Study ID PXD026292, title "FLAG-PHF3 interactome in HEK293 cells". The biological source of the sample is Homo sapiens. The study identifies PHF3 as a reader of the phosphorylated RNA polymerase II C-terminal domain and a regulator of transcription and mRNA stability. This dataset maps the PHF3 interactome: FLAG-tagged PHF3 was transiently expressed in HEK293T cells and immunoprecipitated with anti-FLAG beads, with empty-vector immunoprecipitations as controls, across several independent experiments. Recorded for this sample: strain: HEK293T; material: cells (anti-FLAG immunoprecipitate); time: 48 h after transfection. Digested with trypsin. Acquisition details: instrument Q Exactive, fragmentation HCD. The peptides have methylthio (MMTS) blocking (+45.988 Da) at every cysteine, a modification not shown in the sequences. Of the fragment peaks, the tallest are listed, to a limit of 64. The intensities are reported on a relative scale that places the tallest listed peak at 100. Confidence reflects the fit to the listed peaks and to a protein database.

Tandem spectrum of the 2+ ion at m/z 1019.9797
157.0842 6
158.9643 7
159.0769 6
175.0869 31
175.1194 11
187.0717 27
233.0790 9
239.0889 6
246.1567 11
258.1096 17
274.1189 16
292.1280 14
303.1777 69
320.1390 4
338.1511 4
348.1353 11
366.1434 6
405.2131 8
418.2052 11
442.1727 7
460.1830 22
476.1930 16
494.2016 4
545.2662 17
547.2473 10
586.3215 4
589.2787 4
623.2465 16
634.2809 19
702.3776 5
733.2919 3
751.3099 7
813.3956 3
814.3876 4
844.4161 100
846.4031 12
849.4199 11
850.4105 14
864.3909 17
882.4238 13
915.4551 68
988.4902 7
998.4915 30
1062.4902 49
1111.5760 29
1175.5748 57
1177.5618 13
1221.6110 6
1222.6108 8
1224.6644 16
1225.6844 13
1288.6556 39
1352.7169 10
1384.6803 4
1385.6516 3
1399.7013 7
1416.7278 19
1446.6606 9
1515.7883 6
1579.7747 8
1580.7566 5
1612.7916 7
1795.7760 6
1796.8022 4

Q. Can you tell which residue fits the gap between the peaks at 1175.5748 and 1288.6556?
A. Peak-to-peak difference 113.0808; matches leucine or isoleucine (L/I), residue mass 113.0841.

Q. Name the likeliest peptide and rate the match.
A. DAAW[+15.9949]YQLLM[+15.9949]APLSEDQR [highly likely, 90%]

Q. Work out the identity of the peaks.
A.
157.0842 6 unassigned
158.9643 7 unassigned
159.0769 6 a2
175.0869 31 unassigned
175.1194 11 y1
187.0717 27 b2
233.0790 9 unassigned
239.0889 6 unassigned
246.1567 11 unassigned
258.1096 17 b3
274.1189 16 internal AW[+15.9949]
292.1280 14 internal YQ
303.1777 69 y2
320.1390 4 unassigned
338.1511 4 internal W[+15.9949]Y-CO
348.1353 11 unassigned
366.1434 6 internal W[+15.9949]Y
405.2131 8 internal YQL
418.2052 11 y3
442.1727 7 b4-H2O
460.1830 22 b4
476.1930 16 unassigned
494.2016 4 internal W[+15.9949]YQ
545.2662 17 unassigned
547.2473 10 y4
586.3215 4 unassigned
589.2787 4 unassigned
623.2465 16 b5
634.2809 19 y5
702.3776 5 unassigned
733.2919 3 b6-H2O
751.3099 7 b6
813.3956 3 unassigned
814.3876 4 unassigned
844.4161 100 y7
846.4031 12 unassigned
849.4199 11 unassigned
850.4105 14 unassigned
864.3909 17 b7
882.4238 13 y14-H2O++
915.4551 68 y8
988.4902 7 unassigned
998.4915 30 y9-CH4SO
1062.4902 49 y9
1111.5760 29 y10-CH4SO
1175.5748 57 y10
1177.5618 13 unassigned
1221.6110 6 unassigned
1222.6108 8 unassigned
1224.6644 16 y11-CH4SO
1225.6844 13 unassigned
1288.6556 39 y11
1352.7169 10 y12-CH4SO
1384.6803 4 unassigned
1385.6516 3 unassigned
1399.7013 7 y12-NH3
1416.7278 19 y12
1446.6606 9 unassigned
1515.7883 6 y13-CH4SO
1579.7747 8 y13
1580.7566 5 unassigned
1612.7916 7 unassigned
1795.7760 6 unassigned
1796.8022 4 unassigned